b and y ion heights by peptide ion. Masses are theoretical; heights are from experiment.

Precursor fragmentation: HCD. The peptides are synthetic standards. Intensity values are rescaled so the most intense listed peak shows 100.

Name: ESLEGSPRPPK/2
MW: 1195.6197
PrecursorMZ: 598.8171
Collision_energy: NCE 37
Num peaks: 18
147.113 2 y1
217.082 17 b2
244.166 6 y2
297.690 2 y5^2
330.166 5 b3
341.218 18 y3
369.716 3 y7^2
434.238 3 y8^2
490.780 5 y9^2
497.319 3 y4
534.296 3 y10^2
594.372 51 y5
681.404 17 y6
738.426 100 y7
856.416 3 b8
867.468 61 y8
980.552 10 y9
1067.584 2 y10

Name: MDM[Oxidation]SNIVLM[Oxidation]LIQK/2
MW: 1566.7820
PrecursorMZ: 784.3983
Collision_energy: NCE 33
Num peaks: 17
147.113 45 y1
247.075 30 b2
275.171 60 y2
388.255 43 y3
394.110 41 b3
481.142 10 b4
501.340 36 y4
595.185 25 b5
648.375 35 y5
708.269 32 b6
761.459 80 y6
807.338 11 b7
860.527 100 y7
973.611 30 y8
1087.654 26 y9
1174.686 24 y10
1180.541 13 b10

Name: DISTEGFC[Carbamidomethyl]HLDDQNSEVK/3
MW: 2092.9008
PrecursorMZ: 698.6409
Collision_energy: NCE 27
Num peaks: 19
147.113 4 y1
229.118 20 b2
246.181 6 y2
316.150 4 b3
462.256 2 y4
576.299 2 y5
592.781 3 y10^2
672.796 6 y11^2
704.357 4 y6
746.330 5 y12^2
774.841 29 y13^2
819.384 3 y7
839.362 18 y14^2
889.886 19 y15^2
933.402 100 y16^2
934.411 51 y8
1047.495 5 y9
1184.554 4 y10
1344.585 2 y11

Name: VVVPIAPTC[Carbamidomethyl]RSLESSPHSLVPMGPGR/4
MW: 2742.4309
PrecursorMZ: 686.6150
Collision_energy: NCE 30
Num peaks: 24
175.119 3 y1
199.144 93 b2
298.213 15 b3
307.658 6 y6^2
329.193 3 y3
386.215 4 y4
517.255 3 y5
525.779 3 y10^2
574.306 13 y11^2
614.308 82 y6
661.338 6 y13^2
713.376 15 y7
722.358 19 y20^3
746.037 34 y21^3
783.732 13 y22^3
816.083 100 y23^3
826.460 10 y8
849.105 18 y24^3
913.492 19 y9
1050.551 4 y10
1083.033 10 y20^2
1118.552 10 y21^2
1147.604 3 y11
1175.094 1 y22^2

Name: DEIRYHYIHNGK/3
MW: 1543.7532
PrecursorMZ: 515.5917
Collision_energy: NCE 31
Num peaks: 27
147.113 12 y1
204.134 13 y2
228.122 3 y4^2
245.077 17 b2
284.664 3 y5^2
318.177 24 y3
366.195 16 y6^2
407.696 43 b6^2
434.725 6 y7^2
455.236 41 y4
489.227 33 b7^2
514.262 10 b4
516.257 100 y8^2
545.769 5 b8^2
568.320 39 y5
594.307 10 y9^2
614.299 16 b9^2
650.849 30 y10^2
671.320 15 b10^2
677.325 18 b5
699.831 13 b11^2
715.370 6 y11^2
731.383 30 y6
814.384 47 b6
868.442 2 y7
977.448 9 b7
1090.532 15 b8

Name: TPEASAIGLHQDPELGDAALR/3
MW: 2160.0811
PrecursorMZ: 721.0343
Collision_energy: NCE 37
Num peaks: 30
175.119 17 y1
199.108 40 b2
288.203 2 y2
328.150 14 b3
359.240 3 y3
399.187 4 b4
430.277 43 y4
471.256 3 y9^2
486.219 2 b5
545.304 4 y5
557.257 2 b6
602.326 17 y6
661.328 17 y12^2
715.410 17 y7
717.870 2 y13^2
727.362 1 b8
746.381 6 y14^2
802.923 4 y15^2
838.442 4 y16^2
840.446 2 b9
844.452 5 y8
881.958 6 y17^2
917.476 7 y18^2
941.505 100 y9
981.998 5 y19^2
1030.524 1 y20^2
1056.532 18 y10
1184.591 14 y11
1321.650 9 y12
1491.755 4 y14

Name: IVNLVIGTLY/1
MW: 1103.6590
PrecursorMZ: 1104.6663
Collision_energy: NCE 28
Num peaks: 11
213.160 5 b2
295.165 3 y2
327.203 68 b3
440.287 100 b4
539.355 88 b5
566.318 12 y5
652.439 27 b6
665.387 3 y6
709.461 7 b7
810.508 13 b8
923.592 3 b9

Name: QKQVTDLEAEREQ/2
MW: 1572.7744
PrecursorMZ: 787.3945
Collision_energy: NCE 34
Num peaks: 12
147.076 43 y1
257.161 12 b2
385.219 26 b3
432.220 15 y3
632.300 27 y5
723.365 15 y12^2
761.342 20 y6
874.427 61 y7
989.453 44 y8
1090.501 100 y9
1189.570 52 y10
1317.628 61 y11